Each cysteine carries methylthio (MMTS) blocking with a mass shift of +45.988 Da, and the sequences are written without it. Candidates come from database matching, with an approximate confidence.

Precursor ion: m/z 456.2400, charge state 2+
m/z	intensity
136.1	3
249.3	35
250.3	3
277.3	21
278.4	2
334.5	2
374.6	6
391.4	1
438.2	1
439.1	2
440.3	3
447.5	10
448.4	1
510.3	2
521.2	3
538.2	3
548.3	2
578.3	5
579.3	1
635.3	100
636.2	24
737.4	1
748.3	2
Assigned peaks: a2 249.3 | b2 277.3 | y7^2+ 374.6 | p-H2O^2+ 447.5 | a5 510.3 | y4 521.2 | b5 538.2 | y5 578.3 | y5 isotope 579.3 | y6 635.3 | y6 isotope 636.2 | b7 737.4
Possible sequences:
1) YLGGFAQR: secure, 99%
Elemental formula: C42H62N12O11; Monoisotopic mass: 910.4661 Da; Matched intensity: 90%; Cleavages seen: 6 of 7; Residues whose order the peaks leave open: A6-Q7

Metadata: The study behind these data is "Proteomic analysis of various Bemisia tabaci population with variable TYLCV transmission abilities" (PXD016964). The specimen is from Bemisia tabaci. Conditions of this sample: material: whole adult insects; medium: cotton seedlings. For digestion, trypsin was used. MS used: LTQ Orbitrap Velos. Fragment m/z values are accurate only to about 0.5.